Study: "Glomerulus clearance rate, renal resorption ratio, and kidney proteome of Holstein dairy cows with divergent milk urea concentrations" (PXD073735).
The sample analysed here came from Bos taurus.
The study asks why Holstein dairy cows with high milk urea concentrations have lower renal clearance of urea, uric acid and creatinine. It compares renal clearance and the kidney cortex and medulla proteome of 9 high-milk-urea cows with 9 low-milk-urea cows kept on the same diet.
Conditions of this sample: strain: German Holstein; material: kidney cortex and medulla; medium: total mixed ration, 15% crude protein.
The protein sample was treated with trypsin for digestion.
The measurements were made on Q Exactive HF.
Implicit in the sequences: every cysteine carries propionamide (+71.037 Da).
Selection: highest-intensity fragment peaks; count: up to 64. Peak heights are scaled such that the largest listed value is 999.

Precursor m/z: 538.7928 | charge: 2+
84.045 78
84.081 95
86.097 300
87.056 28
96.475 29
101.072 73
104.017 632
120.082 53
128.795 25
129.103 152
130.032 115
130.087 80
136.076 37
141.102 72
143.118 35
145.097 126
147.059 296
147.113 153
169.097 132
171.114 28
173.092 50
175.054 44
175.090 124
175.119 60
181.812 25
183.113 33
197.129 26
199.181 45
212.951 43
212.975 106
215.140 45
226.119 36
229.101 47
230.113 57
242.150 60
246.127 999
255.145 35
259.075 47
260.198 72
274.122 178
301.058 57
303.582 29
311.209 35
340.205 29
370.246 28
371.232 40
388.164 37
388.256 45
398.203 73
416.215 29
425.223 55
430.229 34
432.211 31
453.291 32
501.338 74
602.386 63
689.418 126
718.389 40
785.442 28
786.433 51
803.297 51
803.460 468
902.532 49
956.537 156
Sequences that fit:
#1 CVNSTLQIK [0.99]
Modifications: only the fixed ones
Molecular formula: C45H81N13O15S
Calculated mass: 1075.5696 Da
Mass error: +1.4 ppm
Intensity explained: 59%
Backbone bonds with an ion: 8 of 8
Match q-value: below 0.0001
Protein's organism: Bos taurus
Measured neutral mass: 1075.571 Da
Residues whose order the peaks leave open: none
Matched peaks:
147.11  y1
260.20  y2
388.26  y3
501.34  y4
602.39  y5
689.42  y6
803.46  y7
902.53  y8
274.12  b2
388.16  b3
129.10  y1-H2O
130.09  y1-NH3
370.25  y3-H2O
371.23  y3-NH3
785.44  y7-H2O
786.43  y7-NH3
147.06  a1
246.13  a2
197.13  TL-H2O internal
215.14  TL internal
242.15  LQ internal
416.22  NSTL internal
430.23  STLQ internal
84.05  Imm-Q-NH3
84.08  Imm-K-NH3
86.10  Imm-L/I
87.06  Imm-N
101.07  Imm-Q